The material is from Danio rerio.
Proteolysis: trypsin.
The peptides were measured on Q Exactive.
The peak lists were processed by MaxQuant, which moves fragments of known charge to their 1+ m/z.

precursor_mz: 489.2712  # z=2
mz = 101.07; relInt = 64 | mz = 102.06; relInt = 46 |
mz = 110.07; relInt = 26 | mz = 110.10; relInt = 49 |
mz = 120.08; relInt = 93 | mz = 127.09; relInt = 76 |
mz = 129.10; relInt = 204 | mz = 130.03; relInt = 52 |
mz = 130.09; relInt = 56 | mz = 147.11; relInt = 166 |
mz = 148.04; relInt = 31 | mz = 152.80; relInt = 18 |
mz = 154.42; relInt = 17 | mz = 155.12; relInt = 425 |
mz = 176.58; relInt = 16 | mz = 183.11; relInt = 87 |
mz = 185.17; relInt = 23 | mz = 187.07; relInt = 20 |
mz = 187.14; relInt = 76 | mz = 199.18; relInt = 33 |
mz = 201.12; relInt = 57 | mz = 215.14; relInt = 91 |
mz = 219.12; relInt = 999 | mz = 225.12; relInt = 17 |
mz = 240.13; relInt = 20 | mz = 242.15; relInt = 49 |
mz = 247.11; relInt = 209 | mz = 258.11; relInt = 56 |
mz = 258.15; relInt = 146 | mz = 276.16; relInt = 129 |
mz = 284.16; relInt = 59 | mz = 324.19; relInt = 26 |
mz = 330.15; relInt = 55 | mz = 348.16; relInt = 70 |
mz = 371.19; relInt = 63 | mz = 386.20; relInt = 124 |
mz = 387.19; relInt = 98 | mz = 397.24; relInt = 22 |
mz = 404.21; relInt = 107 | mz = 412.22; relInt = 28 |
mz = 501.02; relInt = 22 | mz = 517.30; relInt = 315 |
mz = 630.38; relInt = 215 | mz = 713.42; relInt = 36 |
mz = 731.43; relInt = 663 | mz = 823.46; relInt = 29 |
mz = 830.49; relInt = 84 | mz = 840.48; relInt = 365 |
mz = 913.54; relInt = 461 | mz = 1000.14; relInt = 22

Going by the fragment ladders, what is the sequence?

The precursor ion at m/z 489.2712 carries charge 2+, so its neutral mass is 976.528 Da.

We read the y series from the C-terminus, starting from water plus a proton (19.018):
y1 147.11: +128.09 = K
y2 276.16: +129.05 = E
y3 404.21: +128.05 = Q
y4 517.30: +113.09 = L/I
y5 630.38: +113.08 = L/I
y6 731.43: +101.05 = T
y7 830.49: +99.06 = V
Remainder from the last y ion to MH+: 147.05 = M(+15.99)

From the N-terminus, the b series, with one proton (1.007) as its origin:
b2 247.11: +246.10 = tentatively M(+15.99) + V, order unknown
b3 348.16: +101.05 = T

Calculated mass 976.526 Da; matched peptide M(+15.99)VTLLQEK. These steps cannot tell L from I.

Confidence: 99%
Peak labels:
- 101.07: Imm-Q
- 102.06: Imm-E
- 129.10: y1-H2O
- 130.09: y1-NH3
- 147.11: y1
- 183.11: b2-CH4SO
- 187.14: int(TL-CO)
- 201.12: int(VT)
- 215.14: int(TL)
- 219.12: a2
- 242.15: int(LQ)
- 247.11: b2
- 258.11: int(QE)
- 258.15: y2-H2O
- 276.16: y2
- 284.16: b3-CH4SO
- 330.15: b3-H2O
- 348.16: b3
- 371.19: int(LQE)
- 386.20: y3-H2O
- 387.19: y3-NH3
- 397.24: b4-CH4SO
- 404.21: y3
- 517.30: y4
- 630.38: y5
- 713.42: y6-H2O
- 731.43: y6
- 830.49: y7